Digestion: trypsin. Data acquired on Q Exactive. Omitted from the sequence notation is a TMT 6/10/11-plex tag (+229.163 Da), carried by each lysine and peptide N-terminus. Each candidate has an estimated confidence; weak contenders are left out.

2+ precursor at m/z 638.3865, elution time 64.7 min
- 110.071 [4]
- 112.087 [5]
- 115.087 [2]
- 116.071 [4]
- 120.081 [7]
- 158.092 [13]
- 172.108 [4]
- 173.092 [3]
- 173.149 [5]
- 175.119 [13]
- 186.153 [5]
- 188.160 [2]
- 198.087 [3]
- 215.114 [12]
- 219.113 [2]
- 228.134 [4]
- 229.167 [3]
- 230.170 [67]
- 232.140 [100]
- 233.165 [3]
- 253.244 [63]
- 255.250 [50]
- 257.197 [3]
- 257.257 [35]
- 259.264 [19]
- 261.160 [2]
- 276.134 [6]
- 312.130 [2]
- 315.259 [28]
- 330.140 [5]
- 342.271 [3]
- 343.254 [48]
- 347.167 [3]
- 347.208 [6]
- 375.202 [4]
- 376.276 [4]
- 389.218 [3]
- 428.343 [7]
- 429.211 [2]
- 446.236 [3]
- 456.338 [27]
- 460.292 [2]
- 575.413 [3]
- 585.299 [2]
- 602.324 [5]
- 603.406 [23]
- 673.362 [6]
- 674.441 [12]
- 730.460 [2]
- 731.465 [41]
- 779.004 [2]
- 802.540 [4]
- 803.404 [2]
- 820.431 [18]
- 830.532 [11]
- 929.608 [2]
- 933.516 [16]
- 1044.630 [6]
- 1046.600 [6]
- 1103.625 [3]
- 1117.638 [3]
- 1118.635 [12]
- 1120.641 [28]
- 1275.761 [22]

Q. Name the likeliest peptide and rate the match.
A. LIFAGVVDGR, probability 85% / LLFAGVVDGR, probability 15%
Leucine and isoleucine cannot be told apart here.

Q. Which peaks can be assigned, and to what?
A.
| m/z | ion |
|---|---|
| 175.119 | y_1 |
| 232.140 | y_2 |
| 347.167 | y_3 |
| 446.236 | y_4 |
| 602.324 | y_6 |
| 673.362 | y_7 |
| 820.431 | y_8 |
| 933.516 | y_9 |
| 343.254 | b_1 |
| 456.338 | b_2 |
| 603.406 | b_3 |
| 674.441 | b_4 |
| 731.465 | b_5 |
| 830.532 | b_6 |
| 929.608 | b_7 |
| 1044.630 | b_8 |
| 158.092 | y_1-NH3 |
| 215.114 | y_2-NH3 |
| 330.140 | y_3-NH3 |
| 429.211 | y_4-NH3 |
| 585.299 | y_6-NH3 |
| 803.404 | y_8-NH3 |
| 315.259 | a_1 |
| 428.343 | a_2 |
| 575.413 | a_3 |
| 802.540 | a_6 |
| 1275.761 | precursor |
| 219.113 | internal FA |
| 228.134 | internal AGV |
| 233.165 | internal IF-CO |
| 261.160 | internal IF |
| 276.134 | internal FAG |
| 375.202 | internal FAGV |
| 389.218 | internal IFAG |
| 112.087 | imm. R-NH3 |
| 120.081 | imm. F |
| 230.170 | whole tag |

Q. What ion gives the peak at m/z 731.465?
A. The signal at m/z 731.465 corresponds to b_5, namely the first 5 residues (LIFAG), charge 1+.

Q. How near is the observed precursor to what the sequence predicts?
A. A theoretical m/z of 638.3848 puts the error at +2.7 ppm.

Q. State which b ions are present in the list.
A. b1, b2, b3, b4, b5, b6, b7 and b8.